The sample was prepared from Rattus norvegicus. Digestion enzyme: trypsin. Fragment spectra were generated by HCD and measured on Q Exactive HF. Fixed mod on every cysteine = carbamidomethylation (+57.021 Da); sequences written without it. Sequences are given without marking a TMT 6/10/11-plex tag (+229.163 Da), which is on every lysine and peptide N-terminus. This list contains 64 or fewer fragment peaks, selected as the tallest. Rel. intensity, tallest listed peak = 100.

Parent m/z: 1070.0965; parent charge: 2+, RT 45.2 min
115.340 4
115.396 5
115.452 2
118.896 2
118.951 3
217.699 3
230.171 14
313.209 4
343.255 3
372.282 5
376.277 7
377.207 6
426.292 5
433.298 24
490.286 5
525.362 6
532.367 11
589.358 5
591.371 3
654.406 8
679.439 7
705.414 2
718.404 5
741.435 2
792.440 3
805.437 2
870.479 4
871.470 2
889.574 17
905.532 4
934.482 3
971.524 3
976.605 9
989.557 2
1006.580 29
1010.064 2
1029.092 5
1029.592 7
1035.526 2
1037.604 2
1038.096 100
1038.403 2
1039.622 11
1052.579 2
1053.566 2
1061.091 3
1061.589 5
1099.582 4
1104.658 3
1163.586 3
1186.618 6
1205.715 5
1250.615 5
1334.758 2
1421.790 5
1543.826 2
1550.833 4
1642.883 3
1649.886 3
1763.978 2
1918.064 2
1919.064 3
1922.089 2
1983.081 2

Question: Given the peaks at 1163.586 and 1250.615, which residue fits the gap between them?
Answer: The step is 87.029; serine (S) has residue mass 87.032 and matches it.

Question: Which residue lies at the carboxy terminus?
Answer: Lysine (K).

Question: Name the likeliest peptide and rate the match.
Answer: M(ox)IVESETQSPLFVGK (confident)

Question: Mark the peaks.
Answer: {"y1 +K": 376.277, "y2 +G": 433.298, "y3 +V": 532.367, "y4 +F": 679.439, "y6 +PL": 889.574, "y7 +S": 976.605, "y8 +Q": 1104.658, "y9 +T": 1205.715, "y10 +E": 1334.758, "y11 +S": 1421.790, "y12 +E": 1550.833, "y13 +V": 1649.886, "b1 +M(ox)": 377.207, "b2 +I": 490.286, "b3 +V": 589.358, "b4 +E": 718.404, "b5 +S": 805.437, "b6 +E": 934.482, "b7 +T": 1035.526, "b8 +Q": 1163.586, "b9 +S": 1250.615, "b2-CH4SO": 426.292, "b3-CH4SO": 525.362, "b4-CH4SO": 654.406, "b5-CH4SO": 741.435, "b6-CH4SO": 870.479, "b7-CH4SO": 971.524, "b8-CH4SO": 1099.582, "b9-CH4SO": 1186.618, "b12-CH4SO": 1543.826, "b13-CH4SO": 1642.883, "parent-CH4SO^2": 1038.096, "parent-H2O^2": 1061.091, "parent-NH3^2": 1061.589, "tag ion": 230.171}

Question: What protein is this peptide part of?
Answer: Alpha-1-antiproteinase (Serpina1, P17475), residues 391 to 405.

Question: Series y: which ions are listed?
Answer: y1, y2, y3, y4, y6, y7, y8, y9, y10, y11, y12 and y13.

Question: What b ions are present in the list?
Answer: b1, b2, b3, b4, b5, b6, b7, b8 and b9.

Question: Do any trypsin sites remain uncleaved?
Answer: No site was missed.